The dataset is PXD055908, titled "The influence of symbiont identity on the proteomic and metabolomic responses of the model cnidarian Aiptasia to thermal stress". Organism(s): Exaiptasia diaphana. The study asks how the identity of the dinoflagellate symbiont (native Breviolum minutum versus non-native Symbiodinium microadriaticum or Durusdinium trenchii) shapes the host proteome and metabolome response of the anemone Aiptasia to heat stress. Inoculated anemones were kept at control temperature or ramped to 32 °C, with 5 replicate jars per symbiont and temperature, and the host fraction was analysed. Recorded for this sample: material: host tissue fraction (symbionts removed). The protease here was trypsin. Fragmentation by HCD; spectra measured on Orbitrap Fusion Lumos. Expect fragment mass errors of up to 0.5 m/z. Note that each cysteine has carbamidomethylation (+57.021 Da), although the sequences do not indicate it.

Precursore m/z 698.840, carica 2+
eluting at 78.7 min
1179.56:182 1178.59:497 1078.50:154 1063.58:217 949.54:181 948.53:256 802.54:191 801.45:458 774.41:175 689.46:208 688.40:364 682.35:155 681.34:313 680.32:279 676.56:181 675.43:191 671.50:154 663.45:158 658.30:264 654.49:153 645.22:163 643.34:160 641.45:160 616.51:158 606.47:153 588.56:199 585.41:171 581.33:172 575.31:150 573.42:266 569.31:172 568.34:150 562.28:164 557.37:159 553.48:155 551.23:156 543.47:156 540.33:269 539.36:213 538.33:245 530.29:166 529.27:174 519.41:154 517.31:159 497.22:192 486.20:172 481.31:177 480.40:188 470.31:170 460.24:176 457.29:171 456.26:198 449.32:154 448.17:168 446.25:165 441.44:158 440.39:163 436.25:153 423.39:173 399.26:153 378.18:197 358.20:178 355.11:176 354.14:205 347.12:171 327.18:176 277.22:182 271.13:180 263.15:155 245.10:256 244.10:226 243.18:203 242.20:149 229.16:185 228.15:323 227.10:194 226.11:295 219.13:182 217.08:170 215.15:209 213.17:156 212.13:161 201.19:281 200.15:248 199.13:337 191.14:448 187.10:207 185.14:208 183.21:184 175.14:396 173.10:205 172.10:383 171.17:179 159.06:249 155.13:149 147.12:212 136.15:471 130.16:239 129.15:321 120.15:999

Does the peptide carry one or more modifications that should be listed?
No, nothing to report.

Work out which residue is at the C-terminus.
That is arginine (R).

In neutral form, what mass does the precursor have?
The neutral mass is 1395.665 Da, from (m/z − 1.00728) × 2.

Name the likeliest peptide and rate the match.
AFDDFLDLLGDR (99%)

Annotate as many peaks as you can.
  120.15 imm(F)
  175.14 y1
  191.14 a2
  201.19 b2-H2O
  219.13 b2
  347.12 y3
  460.24 y4
  573.42 y5
  663.45 y11 2+
  688.40 y6
  689.46 y6 M+1
  801.45 y7
  802.54 y7 M+1
  948.53 y8
  949.54 y8 M+1
  1063.58 y9
  1178.59 y10
  1179.56 y10 M+1

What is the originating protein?
Uncharacterized protein (A0A913YJ64), residues 298 to 309.

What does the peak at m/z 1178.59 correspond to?
m/z 1178.59 = y10; the last 10 residues (DDFLDLLGDR), charge 1+.

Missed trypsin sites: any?
None present.